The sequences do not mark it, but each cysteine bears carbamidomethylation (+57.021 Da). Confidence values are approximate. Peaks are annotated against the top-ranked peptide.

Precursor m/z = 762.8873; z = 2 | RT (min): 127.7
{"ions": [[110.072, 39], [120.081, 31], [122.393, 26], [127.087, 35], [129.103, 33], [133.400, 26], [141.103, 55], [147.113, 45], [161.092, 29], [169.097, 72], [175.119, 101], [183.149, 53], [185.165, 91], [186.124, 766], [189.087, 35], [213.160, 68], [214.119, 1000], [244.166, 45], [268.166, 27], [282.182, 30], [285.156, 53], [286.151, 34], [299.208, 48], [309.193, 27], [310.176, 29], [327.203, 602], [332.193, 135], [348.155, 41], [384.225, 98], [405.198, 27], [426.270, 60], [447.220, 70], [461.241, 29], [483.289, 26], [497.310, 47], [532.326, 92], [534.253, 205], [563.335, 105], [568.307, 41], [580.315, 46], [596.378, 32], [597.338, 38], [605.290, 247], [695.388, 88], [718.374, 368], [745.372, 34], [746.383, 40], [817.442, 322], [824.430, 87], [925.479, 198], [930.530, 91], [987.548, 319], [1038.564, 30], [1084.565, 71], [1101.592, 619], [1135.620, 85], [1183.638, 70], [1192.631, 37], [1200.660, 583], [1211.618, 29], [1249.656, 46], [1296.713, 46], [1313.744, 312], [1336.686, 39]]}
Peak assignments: 175.119 -> y(1) +R | 532.326 -> y(4) +PFI | 695.388 -> y(5) +Y | 824.430 -> y(6) +E | 925.479 -> y(7) +T | 1038.564 -> y(8) +I | 1135.620 -> y(9) +P | 568.307 -> y(9)(2+) | 1192.631 -> y(10) +G | 1249.656 -> y(11) +G | 1336.686 -> y(12) +S | 189.087 -> b(2) +TS | 161.092 -> a(2) | 120.081 -> imm(F)
Possible identities:
#1 TSSGGPITEYPFIR: 0.90
Modified residues: none
Elemental formula: C69H105N17O22
Precursor error: -1.3 ppm
Bond coverage: 10 of 13
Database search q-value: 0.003
Protein: Disco interacting C (DIP2C, A0A1D5P2G8)
Location: 816-829
Protein's organism: Gallus gallus
Neutral mass: 1523.760 Da
Residues whose order the peaks leave open: T1-S2, P11-I13

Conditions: Recorded for this sample: organism: Gallus gallus; fraction: high-pH fraction 7. The digesting enzyme was trypsin. Tandem mass spectra were obtained on Q Exactive by means of HCD fragmentation.